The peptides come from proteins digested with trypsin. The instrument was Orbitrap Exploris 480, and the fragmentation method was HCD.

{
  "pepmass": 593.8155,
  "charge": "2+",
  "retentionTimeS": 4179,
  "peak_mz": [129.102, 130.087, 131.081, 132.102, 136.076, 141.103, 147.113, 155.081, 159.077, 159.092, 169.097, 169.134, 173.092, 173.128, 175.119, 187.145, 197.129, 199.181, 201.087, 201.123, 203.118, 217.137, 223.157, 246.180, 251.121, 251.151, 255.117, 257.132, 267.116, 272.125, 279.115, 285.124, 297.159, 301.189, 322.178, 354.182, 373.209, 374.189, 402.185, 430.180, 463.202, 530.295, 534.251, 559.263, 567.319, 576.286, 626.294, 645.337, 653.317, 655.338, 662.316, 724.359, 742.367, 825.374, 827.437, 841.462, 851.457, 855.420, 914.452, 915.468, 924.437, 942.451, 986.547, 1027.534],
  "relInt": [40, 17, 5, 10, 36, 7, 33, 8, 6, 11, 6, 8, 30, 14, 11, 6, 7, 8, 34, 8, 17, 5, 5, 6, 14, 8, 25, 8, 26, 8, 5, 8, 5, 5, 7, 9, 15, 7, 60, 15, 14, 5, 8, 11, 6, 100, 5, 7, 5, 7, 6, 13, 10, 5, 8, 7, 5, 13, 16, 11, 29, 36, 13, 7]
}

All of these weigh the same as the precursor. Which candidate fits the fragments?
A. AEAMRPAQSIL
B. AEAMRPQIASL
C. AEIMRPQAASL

AEAMRPAQSIL, choice A. Tally of matched b and y ions: 7 for A, 5 for B and 3 for C.

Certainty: 99%
Labelled peaks: 132.10 y1 | 986.55 y9 | 201.09 b2 | 272.13 b3 | 559.26 b5 | 855.42 b8 | 942.45 b9 | 924.44 b9-18 | 173.09 a2 | 914.45 a9 | 297.16 internal PAQ